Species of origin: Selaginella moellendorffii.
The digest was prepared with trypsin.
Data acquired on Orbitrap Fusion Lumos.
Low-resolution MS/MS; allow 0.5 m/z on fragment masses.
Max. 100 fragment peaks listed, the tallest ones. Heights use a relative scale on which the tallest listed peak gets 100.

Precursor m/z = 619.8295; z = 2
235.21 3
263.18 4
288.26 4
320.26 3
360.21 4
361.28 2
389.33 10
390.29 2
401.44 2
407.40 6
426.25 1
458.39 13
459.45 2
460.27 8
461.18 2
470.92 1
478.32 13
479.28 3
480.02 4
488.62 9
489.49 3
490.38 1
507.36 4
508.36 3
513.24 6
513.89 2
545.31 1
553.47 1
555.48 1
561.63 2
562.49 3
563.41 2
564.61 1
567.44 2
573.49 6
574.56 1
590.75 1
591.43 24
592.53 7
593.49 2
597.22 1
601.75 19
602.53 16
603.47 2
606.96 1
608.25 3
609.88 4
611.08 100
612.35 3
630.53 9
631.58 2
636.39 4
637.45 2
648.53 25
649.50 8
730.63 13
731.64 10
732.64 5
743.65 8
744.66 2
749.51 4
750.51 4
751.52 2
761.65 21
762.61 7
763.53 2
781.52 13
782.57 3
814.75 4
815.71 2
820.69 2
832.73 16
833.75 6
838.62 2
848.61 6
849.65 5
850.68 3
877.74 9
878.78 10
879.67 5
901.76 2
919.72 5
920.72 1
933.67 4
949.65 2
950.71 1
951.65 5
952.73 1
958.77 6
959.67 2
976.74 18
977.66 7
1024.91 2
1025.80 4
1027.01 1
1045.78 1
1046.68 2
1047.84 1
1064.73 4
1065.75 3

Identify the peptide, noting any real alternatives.
DFGSALW(kyn)GIIR (prob. 90%)

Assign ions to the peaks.
288.26: y2, 401.44: y3, 458.39: y4, 648.53: y5, 761.65: y6, 832.73: y7, 919.72: y8, 976.74: y9, 562.49: y10^2, 263.18: b2, 320.26: b3, 407.40: b4, 478.32: b5, 591.43: b6, 781.52: b7, 951.65: b9, 1064.73: b10, 630.53: y5-H2O, 958.77: y9-H2O, 389.33: b4-H2O, 573.49: b6-H2O, 933.67: b9-H2O, 1046.68: b10-H2O, 235.21: a2, 611.08: prec-H2O^2, 459.45: y4 M+1, 479.28: b5 M+1, 574.56: b6-H2O M+1, 592.53: b6 M+1, 649.50: y5 M+1, 762.61: y6 M+1, 782.57: b7 M+1, 833.75: y7 M+1, 920.72: y8 M+1, 952.73: b9 M+1, 977.66: y9 M+1, 1047.84: b10-H2O M+1, 1065.75: b10 M+1

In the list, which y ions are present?
y2, y3, y4, y5, y6, y7, y8, y9 and y10.

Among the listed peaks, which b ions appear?
b2, b3, b4, b5, b6, b7, b9 and b10.